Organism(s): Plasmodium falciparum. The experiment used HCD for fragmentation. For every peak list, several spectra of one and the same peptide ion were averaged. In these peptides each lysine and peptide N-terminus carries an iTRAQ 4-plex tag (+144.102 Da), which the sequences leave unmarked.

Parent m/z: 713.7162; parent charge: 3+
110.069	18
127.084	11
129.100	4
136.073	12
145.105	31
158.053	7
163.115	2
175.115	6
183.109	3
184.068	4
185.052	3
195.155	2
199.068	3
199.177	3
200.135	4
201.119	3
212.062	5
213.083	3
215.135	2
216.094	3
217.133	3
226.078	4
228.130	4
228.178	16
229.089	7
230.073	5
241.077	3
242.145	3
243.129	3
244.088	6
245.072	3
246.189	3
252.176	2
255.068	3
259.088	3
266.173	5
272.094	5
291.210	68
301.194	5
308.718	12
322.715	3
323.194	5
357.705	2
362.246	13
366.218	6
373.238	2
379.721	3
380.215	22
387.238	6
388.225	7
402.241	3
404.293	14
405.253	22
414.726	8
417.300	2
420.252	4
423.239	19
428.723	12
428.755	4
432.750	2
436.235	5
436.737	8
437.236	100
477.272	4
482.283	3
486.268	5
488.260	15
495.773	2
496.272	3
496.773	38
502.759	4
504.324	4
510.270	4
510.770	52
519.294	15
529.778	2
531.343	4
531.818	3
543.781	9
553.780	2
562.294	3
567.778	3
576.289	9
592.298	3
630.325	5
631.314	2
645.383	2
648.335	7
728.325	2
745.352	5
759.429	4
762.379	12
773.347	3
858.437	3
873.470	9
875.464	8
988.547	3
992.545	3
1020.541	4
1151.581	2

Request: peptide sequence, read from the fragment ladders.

The precursor sits at m/z 713.7162 with charge 3+, so the neutral mass is 2138.127 Da.

Reading the y ions from the C-terminus, with water plus a proton (19.018) as the start:
y1 291.210: +272.192 = K(+144.10)
y2 405.253: +114.043 = N
y3 519.294: +114.041 = N
y4 648.335: +129.041 = E
y5 762.379: +114.044 = N
y6 875.464: +113.085 = L/I
y7 988.547: +113.083 = L/I
Interval from the last y ion to the full peptide (MH+): 1150.59 = an unresolved gap

b series | from N-terminus | start H+ (1.007):
b1 417.300: +416.293 = K(+144.10) with the terminal +144.10
b2 531.343: +114.043 = N
b3 645.383: +114.040 = N
b4 759.429: +114.046 = N
b5 873.470: +114.041 = N
b6 1020.541: +147.071 = F
b7 1151.581: +131.040 = M

The matched sequence, KNNNNFMLLNENNK, has a theoretical mass of 2138.127 Da. Caveat: nothing in these steps tells L from I.

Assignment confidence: 0.99
Peak assignments:
* 145.105 = whole tag
* 200.135 = internal LN-CO
* 216.094 = internal NE-CO
* 226.078 = internal NE-H2O
* 228.130 = internal LN
* 229.089 = internal NN
* 244.088 = internal NE
* 266.173 = b2^2
* 291.210 = y1
* 323.194 = b3^2
* 380.215 = b4^2
* 387.238 = y2-H2O
* 388.225 = y2-NH3
* 405.253 = y2
* 417.300 = b1
* 428.723 = b5-NH3^2
* 437.236 = b5^2
* 486.268 = y7-NH3^2
* 510.770 = b6^2
* 519.294 = y3
* 531.343 = b2
* 567.778 = b7-NH3^2
* 576.289 = b7^2
* 630.325 = y4-H2O
* 631.314 = y4-NH3
* 645.383 = b3
* 648.335 = y4
* 745.352 = y5-NH3
* 759.429 = b4
* 762.379 = y5
* 858.437 = y6-NH3
* 873.470 = b5
* 875.464 = y6
* 988.547 = y7
* 992.545 = a6
* 1020.541 = b6
* 1151.581 = b7